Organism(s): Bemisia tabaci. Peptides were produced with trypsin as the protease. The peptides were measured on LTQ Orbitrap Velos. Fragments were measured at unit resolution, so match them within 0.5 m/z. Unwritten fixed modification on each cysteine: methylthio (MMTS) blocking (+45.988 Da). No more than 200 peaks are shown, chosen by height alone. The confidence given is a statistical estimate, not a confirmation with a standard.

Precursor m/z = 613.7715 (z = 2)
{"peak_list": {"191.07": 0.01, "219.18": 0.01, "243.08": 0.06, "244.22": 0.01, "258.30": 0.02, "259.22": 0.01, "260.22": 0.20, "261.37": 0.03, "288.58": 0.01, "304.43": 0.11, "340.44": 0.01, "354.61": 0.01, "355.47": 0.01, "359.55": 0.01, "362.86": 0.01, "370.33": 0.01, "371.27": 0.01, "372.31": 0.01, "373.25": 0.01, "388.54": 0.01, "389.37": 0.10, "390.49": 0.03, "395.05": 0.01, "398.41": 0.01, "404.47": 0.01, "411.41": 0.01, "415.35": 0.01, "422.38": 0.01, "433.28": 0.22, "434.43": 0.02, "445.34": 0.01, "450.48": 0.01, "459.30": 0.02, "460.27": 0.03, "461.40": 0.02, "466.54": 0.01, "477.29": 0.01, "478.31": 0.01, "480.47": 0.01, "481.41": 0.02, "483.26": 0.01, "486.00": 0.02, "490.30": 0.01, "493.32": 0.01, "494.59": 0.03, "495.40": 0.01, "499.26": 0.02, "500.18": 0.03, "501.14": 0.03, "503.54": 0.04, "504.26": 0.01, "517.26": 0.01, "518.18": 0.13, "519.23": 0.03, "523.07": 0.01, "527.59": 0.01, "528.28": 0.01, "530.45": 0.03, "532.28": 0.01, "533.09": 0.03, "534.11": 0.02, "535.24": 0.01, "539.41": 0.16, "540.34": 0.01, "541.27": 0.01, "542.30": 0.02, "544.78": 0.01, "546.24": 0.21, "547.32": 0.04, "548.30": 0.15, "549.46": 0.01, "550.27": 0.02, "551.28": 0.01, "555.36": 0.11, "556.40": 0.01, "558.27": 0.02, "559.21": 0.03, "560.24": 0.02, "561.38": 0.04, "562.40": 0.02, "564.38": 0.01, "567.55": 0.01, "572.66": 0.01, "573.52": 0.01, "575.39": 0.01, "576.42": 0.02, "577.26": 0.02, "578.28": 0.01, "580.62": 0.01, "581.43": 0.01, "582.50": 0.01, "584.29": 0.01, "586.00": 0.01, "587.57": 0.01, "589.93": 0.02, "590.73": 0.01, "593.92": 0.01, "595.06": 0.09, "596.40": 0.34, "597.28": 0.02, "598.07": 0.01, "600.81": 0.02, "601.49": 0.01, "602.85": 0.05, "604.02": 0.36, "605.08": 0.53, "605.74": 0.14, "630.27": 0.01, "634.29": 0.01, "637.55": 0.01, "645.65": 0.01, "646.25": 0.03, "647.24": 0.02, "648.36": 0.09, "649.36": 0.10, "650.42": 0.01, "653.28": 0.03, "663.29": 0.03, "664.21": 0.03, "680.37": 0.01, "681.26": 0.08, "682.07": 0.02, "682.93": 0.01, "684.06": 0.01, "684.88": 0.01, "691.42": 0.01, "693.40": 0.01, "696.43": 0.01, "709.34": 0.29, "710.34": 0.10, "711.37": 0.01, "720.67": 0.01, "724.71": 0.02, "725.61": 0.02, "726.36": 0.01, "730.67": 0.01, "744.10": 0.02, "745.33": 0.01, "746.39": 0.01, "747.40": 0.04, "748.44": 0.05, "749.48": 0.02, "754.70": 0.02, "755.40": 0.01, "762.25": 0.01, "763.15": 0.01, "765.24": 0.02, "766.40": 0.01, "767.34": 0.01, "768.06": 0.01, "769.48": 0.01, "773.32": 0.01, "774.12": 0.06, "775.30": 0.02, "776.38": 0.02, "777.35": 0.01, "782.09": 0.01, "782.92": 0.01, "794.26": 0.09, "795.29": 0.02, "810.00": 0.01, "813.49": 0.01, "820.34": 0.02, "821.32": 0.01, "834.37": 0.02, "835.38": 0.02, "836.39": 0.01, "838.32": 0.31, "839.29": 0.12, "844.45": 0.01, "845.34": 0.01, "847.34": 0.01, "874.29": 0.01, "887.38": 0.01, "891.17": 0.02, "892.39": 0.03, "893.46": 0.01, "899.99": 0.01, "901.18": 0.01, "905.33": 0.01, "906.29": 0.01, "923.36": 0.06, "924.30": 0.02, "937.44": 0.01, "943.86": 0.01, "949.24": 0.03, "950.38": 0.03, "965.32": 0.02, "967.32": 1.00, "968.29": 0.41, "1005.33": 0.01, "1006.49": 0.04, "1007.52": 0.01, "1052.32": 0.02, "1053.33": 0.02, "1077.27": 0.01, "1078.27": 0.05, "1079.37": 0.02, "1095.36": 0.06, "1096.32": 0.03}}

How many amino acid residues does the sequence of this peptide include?
Number of residues: 9.

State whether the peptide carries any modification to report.
No modification to report.

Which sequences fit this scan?
- MQEEYLEER	confident, 99%

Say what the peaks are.
243.08 → b2-NH3
260.22 → b2
304.43 → y2
389.37 → b3
390.49 → b3 M+1
433.28 → y3
434.43 → y3 M+1
500.18 → b4-H2O
501.14 → b4-NH3
518.18 → b4
519.23 → b4 M+1
539.41 → y8-H2O++
546.24 → y4
547.32 → y4 M+1
548.30 → y8++
605.08 → precursor-H2O++
605.74 → precursor-NH3++
653.28 → a5
663.29 → b5-H2O
681.26 → b5
682.07 → b5 M+1
709.34 → y5
710.34 → y5 M+1
794.26 → b6
795.29 → b6 M+1
838.32 → y6
839.29 → y6 M+1
923.36 → b7
924.30 → b7 M+1
950.38 → y7-NH3
967.32 → y7
968.29 → y7 M+1
1052.32 → b8
1095.36 → y8
1096.32 → y8 M+1

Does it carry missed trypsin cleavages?
Missed cleavages: none.

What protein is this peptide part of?
COX assembly mitochondrial protein (BEMITA_LOCUS8309, A0A9P0AEF4), residues 101 to 109.

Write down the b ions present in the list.
b2, b3, b4, b5, b6, b7 and b8.

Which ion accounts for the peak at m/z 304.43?
The ion y2 gives the peak at m/z 304.43; it corresponds to the last 2 residues (ER), charge 1+.